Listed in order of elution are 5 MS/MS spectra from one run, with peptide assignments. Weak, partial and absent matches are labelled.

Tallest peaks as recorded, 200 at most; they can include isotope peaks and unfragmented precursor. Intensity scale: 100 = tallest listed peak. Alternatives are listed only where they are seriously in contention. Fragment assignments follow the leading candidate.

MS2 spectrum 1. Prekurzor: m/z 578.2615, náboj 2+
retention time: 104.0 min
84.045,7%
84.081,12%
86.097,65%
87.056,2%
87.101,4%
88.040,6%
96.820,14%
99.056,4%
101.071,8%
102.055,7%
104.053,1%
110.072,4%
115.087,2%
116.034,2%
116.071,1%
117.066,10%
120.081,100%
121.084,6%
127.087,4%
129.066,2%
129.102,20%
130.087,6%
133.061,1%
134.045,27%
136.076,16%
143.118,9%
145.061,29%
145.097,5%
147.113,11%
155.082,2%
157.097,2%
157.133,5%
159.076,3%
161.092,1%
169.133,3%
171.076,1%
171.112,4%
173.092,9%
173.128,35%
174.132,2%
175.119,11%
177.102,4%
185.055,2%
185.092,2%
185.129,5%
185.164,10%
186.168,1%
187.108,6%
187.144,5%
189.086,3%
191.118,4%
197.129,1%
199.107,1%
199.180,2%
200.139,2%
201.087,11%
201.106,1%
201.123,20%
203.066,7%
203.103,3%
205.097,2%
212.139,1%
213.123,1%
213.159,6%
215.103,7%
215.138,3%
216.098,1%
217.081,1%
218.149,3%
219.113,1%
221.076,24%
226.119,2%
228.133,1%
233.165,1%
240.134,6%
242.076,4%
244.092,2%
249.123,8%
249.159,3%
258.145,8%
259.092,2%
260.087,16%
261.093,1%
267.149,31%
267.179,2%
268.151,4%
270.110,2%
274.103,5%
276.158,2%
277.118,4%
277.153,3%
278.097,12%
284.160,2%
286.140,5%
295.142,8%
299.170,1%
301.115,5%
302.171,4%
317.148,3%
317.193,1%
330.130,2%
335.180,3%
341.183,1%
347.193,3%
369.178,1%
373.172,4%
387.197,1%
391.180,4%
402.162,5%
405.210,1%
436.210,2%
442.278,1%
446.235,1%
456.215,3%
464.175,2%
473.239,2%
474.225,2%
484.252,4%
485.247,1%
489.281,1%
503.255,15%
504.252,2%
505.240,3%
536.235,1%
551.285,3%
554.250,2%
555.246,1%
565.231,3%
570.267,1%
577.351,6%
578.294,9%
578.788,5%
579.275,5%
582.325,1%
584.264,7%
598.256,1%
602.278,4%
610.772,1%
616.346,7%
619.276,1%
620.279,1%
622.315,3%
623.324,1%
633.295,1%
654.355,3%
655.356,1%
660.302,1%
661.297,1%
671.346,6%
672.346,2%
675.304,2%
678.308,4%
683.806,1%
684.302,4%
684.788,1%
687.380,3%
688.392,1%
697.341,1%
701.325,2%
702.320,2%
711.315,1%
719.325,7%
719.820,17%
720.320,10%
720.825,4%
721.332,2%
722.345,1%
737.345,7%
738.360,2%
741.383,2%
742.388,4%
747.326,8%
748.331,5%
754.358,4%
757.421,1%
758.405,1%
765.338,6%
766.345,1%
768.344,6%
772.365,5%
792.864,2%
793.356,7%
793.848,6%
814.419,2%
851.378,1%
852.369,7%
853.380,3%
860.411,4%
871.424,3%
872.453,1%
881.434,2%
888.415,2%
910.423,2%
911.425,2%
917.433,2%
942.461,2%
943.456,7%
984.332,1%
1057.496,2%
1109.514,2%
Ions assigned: {"134.045": "y1", "221.076": "y2", "278.097": "y3", "391.180": "y4", "554.250": "y5", "201.123": "b2", "302.171": "b3", "474.225": "b5", "602.278": "b6", "765.338": "b7", "116.034": "y1-H2O", "203.066": "y2-H2O", "260.087": "y3-H2O", "373.172": "y4-H2O", "536.235": "y5-H2O", "284.160": "b3-H2O", "341.183": "b4-H2O", "584.264": "b6-H2O", "747.326": "b7-H2O", "860.411": "b8-H2O", "917.433": "b9-H2O", "173.128": "a2", "737.345": "a7", "240.134": "internal LGS-H2O", "258.145": "internal LGS", "274.103": "internal TGD", "301.115": "internal GDQ", "402.162": "internal TGDQ", "405.210": "internal QYL", "464.175": "internal GDQY", "84.045": "imm. Q-NH3", "86.097": "imm. L/I", "88.040": "imm. D", "101.071": "imm. Q", "136.076": "imm. Y", "87.101": "imm. L/I 13C", "174.132": "a2 13C", "261.093": "y3-H2O 13C", "748.331": "b7-H2O 13C", "766.345": "b7 13C"}
Matches:
1. SLTGDQYLGSD, 99%
PTMs: none | Mass error: -0.6 ppm | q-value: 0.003

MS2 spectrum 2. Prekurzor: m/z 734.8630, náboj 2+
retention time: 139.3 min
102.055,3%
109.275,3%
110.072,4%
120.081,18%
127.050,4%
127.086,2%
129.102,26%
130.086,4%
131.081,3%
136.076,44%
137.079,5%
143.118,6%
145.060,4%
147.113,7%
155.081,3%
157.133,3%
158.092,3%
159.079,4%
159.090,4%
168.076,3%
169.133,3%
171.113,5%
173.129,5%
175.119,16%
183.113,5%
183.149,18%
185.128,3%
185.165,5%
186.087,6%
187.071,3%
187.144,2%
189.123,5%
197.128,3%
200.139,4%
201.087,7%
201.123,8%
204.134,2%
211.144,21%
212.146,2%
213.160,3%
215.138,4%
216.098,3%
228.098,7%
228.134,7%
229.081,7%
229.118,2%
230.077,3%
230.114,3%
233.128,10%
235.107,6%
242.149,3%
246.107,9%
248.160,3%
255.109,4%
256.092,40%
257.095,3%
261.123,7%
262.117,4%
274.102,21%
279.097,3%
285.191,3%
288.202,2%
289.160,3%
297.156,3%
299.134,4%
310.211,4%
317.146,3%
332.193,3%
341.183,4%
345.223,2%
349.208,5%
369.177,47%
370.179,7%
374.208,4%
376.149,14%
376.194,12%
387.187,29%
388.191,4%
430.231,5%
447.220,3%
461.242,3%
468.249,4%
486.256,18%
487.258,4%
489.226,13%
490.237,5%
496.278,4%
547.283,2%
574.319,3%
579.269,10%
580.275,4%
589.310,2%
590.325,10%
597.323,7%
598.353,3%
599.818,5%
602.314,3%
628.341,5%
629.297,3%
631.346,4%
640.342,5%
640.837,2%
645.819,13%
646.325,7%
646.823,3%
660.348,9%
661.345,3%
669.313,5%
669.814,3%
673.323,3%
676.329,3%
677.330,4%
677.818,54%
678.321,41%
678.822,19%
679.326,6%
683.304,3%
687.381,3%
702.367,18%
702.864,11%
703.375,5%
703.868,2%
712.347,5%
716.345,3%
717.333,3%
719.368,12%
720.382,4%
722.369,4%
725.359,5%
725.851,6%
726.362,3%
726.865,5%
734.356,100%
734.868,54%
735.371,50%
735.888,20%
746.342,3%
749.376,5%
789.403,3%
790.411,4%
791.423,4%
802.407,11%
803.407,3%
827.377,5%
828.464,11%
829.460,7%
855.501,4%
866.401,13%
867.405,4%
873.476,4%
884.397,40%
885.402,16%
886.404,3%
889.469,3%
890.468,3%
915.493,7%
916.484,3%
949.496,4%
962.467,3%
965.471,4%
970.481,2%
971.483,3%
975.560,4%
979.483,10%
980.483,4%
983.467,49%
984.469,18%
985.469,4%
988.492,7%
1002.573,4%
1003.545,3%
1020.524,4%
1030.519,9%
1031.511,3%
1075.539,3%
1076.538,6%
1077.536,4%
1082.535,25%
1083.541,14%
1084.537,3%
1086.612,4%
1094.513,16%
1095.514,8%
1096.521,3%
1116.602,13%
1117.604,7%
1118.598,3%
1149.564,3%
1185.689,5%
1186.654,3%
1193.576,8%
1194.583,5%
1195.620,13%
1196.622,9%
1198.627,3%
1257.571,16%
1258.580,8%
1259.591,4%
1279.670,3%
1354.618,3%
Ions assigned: {"175.119": "y1", "289.160": "y2", "376.194": "y3", "590.325": "y5", "719.368": "y6", "866.401": "y7", "979.483": "y8", "1094.513": "y9", "1257.571": "y10", "629.297": "y10 2+", "1354.618": "y11", "677.818": "y11 2+", "211.144": "b2", "374.208": "b3", "602.314": "b5", "158.092": "y1-NH3", "802.407": "y7-CH4SO", "915.493": "y8-CH4SO", "962.467": "y8-NH3", "1030.519": "y9-CH4SO", "1193.576": "y10-CH4SO", "645.819": "y11-CH4SO 2+", "183.149": "a2", "574.319": "a5", "725.359": "prec-H2O 2+", "725.851": "prec-NH3 2+", "734.356": "prec 2+", "376.149": "internal PYD", "102.055": "imm. E", "136.076": "imm. Y", "137.079": "imm. Y 13C", "212.146": "b2 13C", "646.325": "y11-CH4SO 2+ 13C", "646.823": "y11-CH4SO 2+ 13C2", "678.321": "y11 2+ 13C", "678.822": "y11 2+ 13C2", "679.326": "y11 2+ 13C3", "803.407": "y7-CH4SO 13C", "867.405": "y7 13C", "980.483": "y8 13C", "1095.514": "y9 13C", "1096.521": "y9 13C2", "1194.583": "y10-CH4SO 13C", "1258.580": "y10 13C", "1259.591": "y10 13C2"}
Matches:
1. LPYDLM(ox)ETISNR with an M+1 precursor, 99%
PTMs: oxidation on M6 | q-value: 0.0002

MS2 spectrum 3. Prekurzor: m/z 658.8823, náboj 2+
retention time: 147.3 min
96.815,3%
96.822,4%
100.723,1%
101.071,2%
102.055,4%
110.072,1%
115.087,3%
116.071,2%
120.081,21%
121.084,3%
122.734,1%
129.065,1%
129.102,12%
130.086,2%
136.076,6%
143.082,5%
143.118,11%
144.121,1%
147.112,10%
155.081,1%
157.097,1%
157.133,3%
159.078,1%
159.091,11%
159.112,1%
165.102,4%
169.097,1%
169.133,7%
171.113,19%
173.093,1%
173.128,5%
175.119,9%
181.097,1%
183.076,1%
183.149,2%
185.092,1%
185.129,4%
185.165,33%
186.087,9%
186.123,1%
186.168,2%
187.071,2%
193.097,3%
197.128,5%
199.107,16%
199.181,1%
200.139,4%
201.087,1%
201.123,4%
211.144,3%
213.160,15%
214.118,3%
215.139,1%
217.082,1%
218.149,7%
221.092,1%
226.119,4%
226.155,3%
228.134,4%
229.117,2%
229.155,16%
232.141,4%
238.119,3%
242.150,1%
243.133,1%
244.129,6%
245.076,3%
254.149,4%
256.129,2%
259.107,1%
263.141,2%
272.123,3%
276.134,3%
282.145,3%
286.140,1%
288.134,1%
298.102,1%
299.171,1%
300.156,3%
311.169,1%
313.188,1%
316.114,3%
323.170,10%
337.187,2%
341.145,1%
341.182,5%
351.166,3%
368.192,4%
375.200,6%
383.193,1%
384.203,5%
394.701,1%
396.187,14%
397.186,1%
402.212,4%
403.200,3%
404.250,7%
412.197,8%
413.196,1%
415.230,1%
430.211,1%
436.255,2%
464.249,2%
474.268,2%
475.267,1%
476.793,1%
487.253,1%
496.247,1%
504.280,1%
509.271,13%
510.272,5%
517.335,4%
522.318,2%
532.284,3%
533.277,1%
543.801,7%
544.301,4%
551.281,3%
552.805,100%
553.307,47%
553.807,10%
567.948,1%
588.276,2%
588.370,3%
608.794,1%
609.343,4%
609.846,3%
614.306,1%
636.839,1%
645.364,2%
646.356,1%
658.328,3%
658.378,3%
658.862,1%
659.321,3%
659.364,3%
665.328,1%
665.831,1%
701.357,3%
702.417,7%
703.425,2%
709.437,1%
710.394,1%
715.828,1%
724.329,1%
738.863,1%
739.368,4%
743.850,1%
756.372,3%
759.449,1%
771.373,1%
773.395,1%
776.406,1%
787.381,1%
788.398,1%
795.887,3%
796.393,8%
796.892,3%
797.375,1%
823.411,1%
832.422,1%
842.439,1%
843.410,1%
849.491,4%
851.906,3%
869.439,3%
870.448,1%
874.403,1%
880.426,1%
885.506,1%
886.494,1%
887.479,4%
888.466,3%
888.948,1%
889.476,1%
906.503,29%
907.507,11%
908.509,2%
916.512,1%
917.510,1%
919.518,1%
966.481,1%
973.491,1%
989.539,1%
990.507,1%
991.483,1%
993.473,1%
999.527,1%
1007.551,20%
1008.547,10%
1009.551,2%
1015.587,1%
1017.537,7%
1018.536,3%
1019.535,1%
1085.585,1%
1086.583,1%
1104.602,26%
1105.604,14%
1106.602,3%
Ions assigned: {"147.112": "y1", "218.149": "y2", "404.250": "y4", "517.335": "y5", "588.370": "y6", "702.417": "y7", "906.503": "y9", "1007.551": "y10", "504.280": "y10 2+", "1104.602": "y11", "552.805": "y11 2+", "609.343": "y12 2+", "213.160": "b2", "129.102": "y1-H2O", "130.086": "y1-NH3", "200.139": "y2-H2O", "201.123": "y2-NH3", "989.539": "y10-H2O", "1086.583": "y11-H2O", "543.801": "y11-H2O 2+", "185.165": "a2", "143.118": "internal VA-CO", "157.133": "internal AI-CO", "159.078": "internal TG", "171.113": "internal VA", "181.097": "internal PT-H2O", "183.149": "internal LP-CO", "185.129": "internal AI", "186.087": "internal NA", "199.107": "internal PT", "211.144": "internal LP", "238.119": "internal PTG-H2O", "256.129": "internal PTG", "299.171": "internal NAI", "588.276": "internal PTGFNA", "120.081": "imm. F", "121.084": "imm. F 13C", "144.121": "internal VA-CO 13C", "186.168": "a2 13C", "544.301": "y11-H2O 2+ 13C", "553.307": "y11 2+ 13C", "553.807": "y11 2+ 13C2", "609.846": "y12 2+ 13C", "703.425": "y7 13C", "907.507": "y9 13C", "908.509": "y9 13C2", "1008.547": "y10 13C", "1009.551": "y10 13C2", "1105.604": "y11 13C", "1106.602": "y11 13C2"}
Matches:
1. VLPTGFNAISVAK, 99%
PTMs: none | Mass error: +0.0 ppm | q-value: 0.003

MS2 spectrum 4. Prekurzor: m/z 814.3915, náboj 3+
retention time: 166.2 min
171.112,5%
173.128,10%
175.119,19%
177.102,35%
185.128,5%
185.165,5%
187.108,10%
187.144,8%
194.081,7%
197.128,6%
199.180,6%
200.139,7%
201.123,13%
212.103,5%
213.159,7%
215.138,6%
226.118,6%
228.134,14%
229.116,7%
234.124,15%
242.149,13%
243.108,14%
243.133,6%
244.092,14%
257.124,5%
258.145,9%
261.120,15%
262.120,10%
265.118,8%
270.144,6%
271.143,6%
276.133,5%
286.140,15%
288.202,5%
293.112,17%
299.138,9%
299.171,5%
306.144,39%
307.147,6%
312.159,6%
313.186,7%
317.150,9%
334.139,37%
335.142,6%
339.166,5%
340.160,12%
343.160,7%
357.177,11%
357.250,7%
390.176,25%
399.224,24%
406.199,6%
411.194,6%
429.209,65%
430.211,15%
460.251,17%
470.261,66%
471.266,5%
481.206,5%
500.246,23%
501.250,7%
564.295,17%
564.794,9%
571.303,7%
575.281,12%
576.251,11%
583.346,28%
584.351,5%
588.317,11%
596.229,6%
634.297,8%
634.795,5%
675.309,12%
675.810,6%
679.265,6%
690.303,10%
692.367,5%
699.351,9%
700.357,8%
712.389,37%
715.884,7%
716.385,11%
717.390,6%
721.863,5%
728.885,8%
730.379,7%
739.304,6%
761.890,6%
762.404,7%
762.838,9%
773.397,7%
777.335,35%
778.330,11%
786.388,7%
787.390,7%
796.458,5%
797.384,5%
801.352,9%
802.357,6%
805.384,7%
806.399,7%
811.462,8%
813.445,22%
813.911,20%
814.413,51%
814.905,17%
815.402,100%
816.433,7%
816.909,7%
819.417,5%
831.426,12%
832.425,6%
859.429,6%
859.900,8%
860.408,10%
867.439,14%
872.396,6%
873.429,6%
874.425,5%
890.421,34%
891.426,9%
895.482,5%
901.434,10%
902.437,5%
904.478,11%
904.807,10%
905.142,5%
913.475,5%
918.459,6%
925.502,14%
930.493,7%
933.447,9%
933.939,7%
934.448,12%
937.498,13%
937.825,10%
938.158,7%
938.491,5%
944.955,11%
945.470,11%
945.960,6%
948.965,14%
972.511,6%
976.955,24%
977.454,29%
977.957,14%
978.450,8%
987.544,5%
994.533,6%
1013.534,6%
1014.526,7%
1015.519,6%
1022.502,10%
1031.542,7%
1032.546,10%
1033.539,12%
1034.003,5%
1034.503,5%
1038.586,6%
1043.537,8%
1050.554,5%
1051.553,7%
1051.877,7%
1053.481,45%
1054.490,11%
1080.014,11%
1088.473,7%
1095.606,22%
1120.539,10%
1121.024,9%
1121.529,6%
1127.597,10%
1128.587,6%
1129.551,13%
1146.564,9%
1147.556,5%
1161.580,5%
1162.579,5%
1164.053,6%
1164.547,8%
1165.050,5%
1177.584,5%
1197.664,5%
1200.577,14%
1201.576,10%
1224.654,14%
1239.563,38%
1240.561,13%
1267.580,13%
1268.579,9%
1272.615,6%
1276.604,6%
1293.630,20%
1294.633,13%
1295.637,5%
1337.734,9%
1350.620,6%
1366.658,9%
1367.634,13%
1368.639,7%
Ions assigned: {"175.119": "y1", "588.317": "y5", "816.433": "y7", "1127.597": "y10", "564.295": "y10 2+", "721.863": "y13 2+", "786.388": "y14 2+", "859.900": "y15 2+", "933.447": "y16 2+", "976.955": "y17 2+", "1120.539": "y20 2+", "1164.053": "y21 2+", "201.123": "b2", "571.303": "y5-NH3", "901.434": "y16-CH4SO 2+", "944.955": "y17-CH4SO 2+", "270.144": "b3-H2O", "357.177": "b4-H2O", "470.261": "b5-H2O", "934.448": "b9-CH4SO", "173.128": "a2", "471.266": "b5-H2O 13C", "564.794": "y10 2+ 13C", "860.408": "y15 2+ 13C", "977.454": "y17 2+ 13C", "977.957": "y17 2+ 13C2", "978.450": "y17 2+ 13C3", "1164.547": "y21 2+ 13C", "1165.050": "y21 2+ 13C2"}
Matches:
1. ISSSISFM(ox)ESIDPVDLDGAERR with an M+1 precursor, 90%
PTMs: oxidation on M8 | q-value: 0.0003

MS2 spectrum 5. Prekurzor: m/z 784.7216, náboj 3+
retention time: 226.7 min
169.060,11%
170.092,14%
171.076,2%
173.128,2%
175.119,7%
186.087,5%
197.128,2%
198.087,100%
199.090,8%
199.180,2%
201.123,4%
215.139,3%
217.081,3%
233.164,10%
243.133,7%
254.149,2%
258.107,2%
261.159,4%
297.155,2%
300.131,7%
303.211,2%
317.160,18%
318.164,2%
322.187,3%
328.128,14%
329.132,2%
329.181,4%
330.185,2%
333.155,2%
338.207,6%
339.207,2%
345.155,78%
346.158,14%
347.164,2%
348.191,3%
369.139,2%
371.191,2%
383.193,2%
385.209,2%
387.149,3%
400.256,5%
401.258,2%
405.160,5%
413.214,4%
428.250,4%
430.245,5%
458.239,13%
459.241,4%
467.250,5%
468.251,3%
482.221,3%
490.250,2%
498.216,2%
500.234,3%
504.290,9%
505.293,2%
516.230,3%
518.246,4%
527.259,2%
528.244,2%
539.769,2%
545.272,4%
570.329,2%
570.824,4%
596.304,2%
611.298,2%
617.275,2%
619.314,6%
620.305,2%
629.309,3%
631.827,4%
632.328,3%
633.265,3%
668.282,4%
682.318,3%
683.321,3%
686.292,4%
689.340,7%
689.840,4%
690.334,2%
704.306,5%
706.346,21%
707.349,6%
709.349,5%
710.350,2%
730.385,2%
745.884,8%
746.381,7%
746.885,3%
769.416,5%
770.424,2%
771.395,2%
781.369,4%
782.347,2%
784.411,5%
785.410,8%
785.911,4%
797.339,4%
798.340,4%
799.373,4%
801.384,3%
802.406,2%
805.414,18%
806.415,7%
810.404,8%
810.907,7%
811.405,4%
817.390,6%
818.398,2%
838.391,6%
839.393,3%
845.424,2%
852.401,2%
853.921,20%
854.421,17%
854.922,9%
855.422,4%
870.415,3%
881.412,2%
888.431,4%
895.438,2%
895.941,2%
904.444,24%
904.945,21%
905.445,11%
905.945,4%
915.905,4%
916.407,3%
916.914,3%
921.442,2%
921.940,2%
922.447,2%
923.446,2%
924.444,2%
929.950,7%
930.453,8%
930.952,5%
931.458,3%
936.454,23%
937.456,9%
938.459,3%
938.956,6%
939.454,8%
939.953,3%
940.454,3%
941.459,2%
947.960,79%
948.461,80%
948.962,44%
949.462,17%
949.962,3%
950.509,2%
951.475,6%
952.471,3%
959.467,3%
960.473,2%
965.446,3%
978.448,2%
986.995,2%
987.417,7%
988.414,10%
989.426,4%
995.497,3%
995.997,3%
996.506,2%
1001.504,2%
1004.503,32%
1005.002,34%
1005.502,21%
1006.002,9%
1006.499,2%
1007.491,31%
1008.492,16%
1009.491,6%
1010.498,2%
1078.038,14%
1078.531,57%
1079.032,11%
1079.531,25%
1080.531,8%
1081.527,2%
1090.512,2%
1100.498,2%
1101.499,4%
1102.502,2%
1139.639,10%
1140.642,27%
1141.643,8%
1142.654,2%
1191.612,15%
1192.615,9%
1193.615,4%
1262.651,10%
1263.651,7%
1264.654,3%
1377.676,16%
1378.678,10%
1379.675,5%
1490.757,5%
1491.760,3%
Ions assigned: nothing assigned
Matches: no confident match

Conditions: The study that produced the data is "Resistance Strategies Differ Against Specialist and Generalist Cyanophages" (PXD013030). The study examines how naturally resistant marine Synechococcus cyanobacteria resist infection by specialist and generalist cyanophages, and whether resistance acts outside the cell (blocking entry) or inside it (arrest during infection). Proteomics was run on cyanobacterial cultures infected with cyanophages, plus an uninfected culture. Sample details: organism: Synechococcus; treatment: cyanophage infection. Digestion was done with trypsin. Instrument used: Q Exactive. Fragmentation used: HCD.